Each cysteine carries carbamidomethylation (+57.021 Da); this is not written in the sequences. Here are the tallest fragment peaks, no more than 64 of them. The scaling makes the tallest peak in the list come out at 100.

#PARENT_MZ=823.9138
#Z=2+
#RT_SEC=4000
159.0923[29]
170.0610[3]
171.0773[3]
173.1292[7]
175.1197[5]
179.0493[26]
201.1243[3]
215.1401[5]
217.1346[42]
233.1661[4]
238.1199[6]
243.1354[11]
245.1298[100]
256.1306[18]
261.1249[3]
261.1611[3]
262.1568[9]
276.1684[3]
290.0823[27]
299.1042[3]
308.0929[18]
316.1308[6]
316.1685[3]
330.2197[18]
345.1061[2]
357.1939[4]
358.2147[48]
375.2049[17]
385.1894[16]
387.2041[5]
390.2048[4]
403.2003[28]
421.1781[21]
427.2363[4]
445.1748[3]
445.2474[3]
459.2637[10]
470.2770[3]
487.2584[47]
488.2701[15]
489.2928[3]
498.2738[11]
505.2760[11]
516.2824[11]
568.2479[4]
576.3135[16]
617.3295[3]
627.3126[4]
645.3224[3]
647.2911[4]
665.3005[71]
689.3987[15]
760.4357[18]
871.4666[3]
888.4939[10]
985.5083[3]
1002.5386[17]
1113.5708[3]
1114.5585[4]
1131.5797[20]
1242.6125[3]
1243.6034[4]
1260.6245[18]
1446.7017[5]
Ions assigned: y1 at 175.1197 | y2 at 276.1684 | y4 at 505.2760 | y5 at 576.3135 | y6 at 689.3987 | y7 at 760.4357 | y8 at 888.4939 | y9 at 1002.5386 | y10 at 1131.5797 | y11 at 1260.6245 | y12 at 1446.7017 | b2 at 201.1243 | b3 at 387.2041 | b11 at 1243.6034 | y8-NH3 at 871.4666 | y9-NH3 at 985.5083 | y10-H2O at 1113.5708 | y10-NH3 at 1114.5585 | y11-H2O at 1242.6125 | a2 at 173.1292 | internal WEE at 445.1748 | imm W at 159.0923
Candidate peptides:
- SLWEENQALATQTR 99%
Precursor error: +4.3 ppm | Intensity explained: 24% | Cleavages seen: 12 of 13 | Neutral mass: 1645.813 Da | Termini: one end was not made by the enzyme

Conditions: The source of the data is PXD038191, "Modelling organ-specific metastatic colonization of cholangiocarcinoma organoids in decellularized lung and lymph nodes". Source species: Homo sapiens. Decellularized scaffolds homogenized, reduced, alkylated, PNGase F and trypsin digested, C18 stage-tip desalted; nanoLC 90 min gradient, Orbitrap Fusion Lumos, HCD data-dependent acquisition, label-free. Conditions of this sample: material: decellularized lung tissue. The proteins had been digested by trypsin. Tandem mass spectra were obtained on Orbitrap Fusion Lumos by means of HCD fragmentation.